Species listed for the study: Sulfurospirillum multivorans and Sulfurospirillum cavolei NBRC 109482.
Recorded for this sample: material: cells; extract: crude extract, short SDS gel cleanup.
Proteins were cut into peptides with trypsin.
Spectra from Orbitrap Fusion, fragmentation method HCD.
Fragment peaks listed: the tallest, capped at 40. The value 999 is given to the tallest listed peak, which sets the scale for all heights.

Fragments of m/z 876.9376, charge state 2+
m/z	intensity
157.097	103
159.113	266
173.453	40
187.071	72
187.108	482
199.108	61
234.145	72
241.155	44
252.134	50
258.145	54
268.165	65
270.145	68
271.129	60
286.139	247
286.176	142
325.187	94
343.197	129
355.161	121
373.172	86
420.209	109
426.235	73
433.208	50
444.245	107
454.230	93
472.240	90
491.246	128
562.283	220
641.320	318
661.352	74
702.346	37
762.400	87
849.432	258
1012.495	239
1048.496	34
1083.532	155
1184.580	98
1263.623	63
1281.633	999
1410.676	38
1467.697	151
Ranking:
  SVVGEPTAYSTVAAGESK | almost certain
PTMs: none
Theoretical neutral mass: 1751.8578 Da
Bonds covered: 14 of 17
Taxon: Sulfurospirillum multivorans
Observed mass: 1751.861 Da
Marked peaks: y2 at 234.145, y4 at 420.209, y5 at 491.246, y6 at 562.283, y7 at 661.352, y8 at 762.400, y9 at 849.432, y10 at 1012.495, y11 at 1083.532, y12 at 1184.580, y13 at 1281.633, y13++ at 641.320, y14 at 1410.676, y15 at 1467.697, b2 at 187.108, b3 at 286.176, b4 at 343.197, b5 at 472.240, y13-H2O at 1263.623, b3-H2O at 268.165, b4-H2O at 325.187, b5-H2O at 454.230, a2 at 159.113, a5 at 444.245, VG internal at 157.097, GE internal at 187.071, PT internal at 199.108, PTA-H2O internal at 252.134, PTA internal at 270.145, VGE internal at 286.139, PTAY internal at 433.208